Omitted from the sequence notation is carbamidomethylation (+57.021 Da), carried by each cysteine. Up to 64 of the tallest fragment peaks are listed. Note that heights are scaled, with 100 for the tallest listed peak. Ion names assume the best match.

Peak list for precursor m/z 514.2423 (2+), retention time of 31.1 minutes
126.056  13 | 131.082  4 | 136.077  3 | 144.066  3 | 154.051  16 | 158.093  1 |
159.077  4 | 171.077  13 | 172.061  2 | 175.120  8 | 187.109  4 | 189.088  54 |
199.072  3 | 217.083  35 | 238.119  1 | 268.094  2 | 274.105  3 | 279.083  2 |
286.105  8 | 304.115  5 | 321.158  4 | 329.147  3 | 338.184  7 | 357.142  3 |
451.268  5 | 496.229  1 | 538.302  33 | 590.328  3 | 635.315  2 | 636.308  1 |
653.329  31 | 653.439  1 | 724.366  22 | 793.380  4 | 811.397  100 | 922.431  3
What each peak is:
175.120: y1 +R
338.184: y2 +Y
451.268: y3 +L
538.302: y4 +S
653.329: y5 +D
724.366: y6 +A
811.397: y7 +S
217.083: b2 +SE
304.115: b3 +S
158.093: y1-NH3
321.158: y2-NH3
635.315: y5-H2O
636.308: y5-NH3
793.380: y7-H2O
922.431: y8-H2O
199.072: b2-H2O
286.105: b3-H2O
357.142: b4-H2O
189.088: a2
131.082: int. SA-CO
159.077: int. SA
274.105: int. SAD
136.077: Imm-Y
ID: SESADSLYR (secure, 99%)
Formula: C42H66N12O18; Monoisotopic mass: 1026.4618 Da; Bond coverage: 7 of 8; Species: Homo sapiens; Order not shown by the fragments: S1-E2

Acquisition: The biological source of the sample is Homo sapiens. Fragmentation mode: HCD.